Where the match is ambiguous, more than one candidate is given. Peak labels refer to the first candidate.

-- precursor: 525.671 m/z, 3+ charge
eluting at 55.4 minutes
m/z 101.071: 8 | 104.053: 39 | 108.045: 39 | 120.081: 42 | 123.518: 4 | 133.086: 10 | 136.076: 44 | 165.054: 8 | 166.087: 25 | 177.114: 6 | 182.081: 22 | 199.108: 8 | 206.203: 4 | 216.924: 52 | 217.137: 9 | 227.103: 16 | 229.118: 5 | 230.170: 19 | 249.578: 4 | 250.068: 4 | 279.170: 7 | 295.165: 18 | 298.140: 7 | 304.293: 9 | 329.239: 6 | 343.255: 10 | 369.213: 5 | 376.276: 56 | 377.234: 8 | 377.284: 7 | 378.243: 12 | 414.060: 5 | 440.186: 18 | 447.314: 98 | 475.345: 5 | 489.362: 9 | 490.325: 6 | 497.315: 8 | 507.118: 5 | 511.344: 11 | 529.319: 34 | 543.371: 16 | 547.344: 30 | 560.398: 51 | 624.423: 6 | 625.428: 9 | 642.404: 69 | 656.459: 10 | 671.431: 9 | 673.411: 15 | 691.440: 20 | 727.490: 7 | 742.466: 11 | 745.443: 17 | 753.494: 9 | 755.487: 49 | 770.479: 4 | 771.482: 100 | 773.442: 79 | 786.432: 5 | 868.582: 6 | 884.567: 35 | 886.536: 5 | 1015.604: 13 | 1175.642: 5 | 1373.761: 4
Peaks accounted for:
m/z 104.053: Imm-M
m/z 230.170: whole tag
m/z 329.239: b1
m/z 376.276: y1
m/z 447.314: y2
m/z 543.371: b3
m/z 560.398: y3
m/z 656.459: b4
m/z 691.440: y4
m/z 771.482: b5
m/z 884.567: b6
m/z 1015.604: b7
Proposed sequence: (tmt)-VTLLDIMIAK(tmt)
P(correct): 99%
PTMs: a TMT 6/10/11-plex tag on the N-terminus and a TMT 6/10/11-plex tag on K10
Calculated mass: 1573.9883 Da
Cleavages seen: 8 of 9
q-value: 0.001
Protein's organism: Rattus norvegicus
Observed mass: 1573.991 Da

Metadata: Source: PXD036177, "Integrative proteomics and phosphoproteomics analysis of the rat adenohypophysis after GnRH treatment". The sample was sourced from Rattus norvegicus. Conditions of this sample: material: adenohypophysis; multiplexed conditions: negative control and GnRH (gonadorelin) treated. Proteins were digested with trypsin. Tandem mass spectra were obtained on Q Exactive HF by means of HCD fragmentation.